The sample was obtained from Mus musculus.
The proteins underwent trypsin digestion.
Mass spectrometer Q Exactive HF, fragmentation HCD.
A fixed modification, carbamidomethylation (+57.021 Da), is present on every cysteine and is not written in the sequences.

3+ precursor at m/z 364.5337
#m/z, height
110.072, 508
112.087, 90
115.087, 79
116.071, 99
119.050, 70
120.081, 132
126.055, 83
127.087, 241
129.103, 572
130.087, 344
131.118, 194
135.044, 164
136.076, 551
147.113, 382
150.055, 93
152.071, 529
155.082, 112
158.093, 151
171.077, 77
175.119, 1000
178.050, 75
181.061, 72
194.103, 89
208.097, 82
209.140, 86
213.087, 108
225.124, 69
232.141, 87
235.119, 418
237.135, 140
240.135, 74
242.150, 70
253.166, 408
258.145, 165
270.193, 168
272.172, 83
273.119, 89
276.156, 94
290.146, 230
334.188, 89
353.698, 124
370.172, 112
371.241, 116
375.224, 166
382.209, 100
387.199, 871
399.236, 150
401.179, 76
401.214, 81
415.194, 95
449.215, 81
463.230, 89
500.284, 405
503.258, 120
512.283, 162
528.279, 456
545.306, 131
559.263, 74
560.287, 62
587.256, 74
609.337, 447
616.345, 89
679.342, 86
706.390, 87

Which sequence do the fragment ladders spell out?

Precursor record: m/z 364.5337 | charge 3+ | neutral mass 1090.579 Da.

From the C-terminus, the y series, with water plus one proton (19.018) as its origin:
y1 147.113: +128.095 = K
y2 276.156: +129.043 = E
y3 375.224: +99.068 = V
y4 512.283: +137.059 = H
y5 609.337: +97.054 = P
y6 706.390: +97.053 = P
End of the y ladder to MH+: 385.20 = a stretch that the mass alone does not identify

The steps fix [385.20]PPHVEK, where a mass stands for residues that they leave open.

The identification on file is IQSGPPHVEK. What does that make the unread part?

Gap 385.20 -> IQSG (385.196)
Its calculated mass is 1090.577 Da, and the precursor gives 1090.579.

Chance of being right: 0.99
Assigned peaks: Imm-H 110.072 | y(1)-H2O 129.103 | y(1)-NH3 130.087 | y(1) 147.113 | b(2)-NH3 225.124 | b(2) 242.150 | y(2)-H2O 258.145 | int. QSG 273.119 | y(2) 276.156 | int. PHV 334.188 | y(6)++ 353.698 | int. QSGP 370.172 | y(3) 375.224 | y(7)++ 382.209 | int. PHVE 463.230 | y(4) 512.283 | int. PPHVE 560.287 | y(5) 609.337 | y(6) 706.390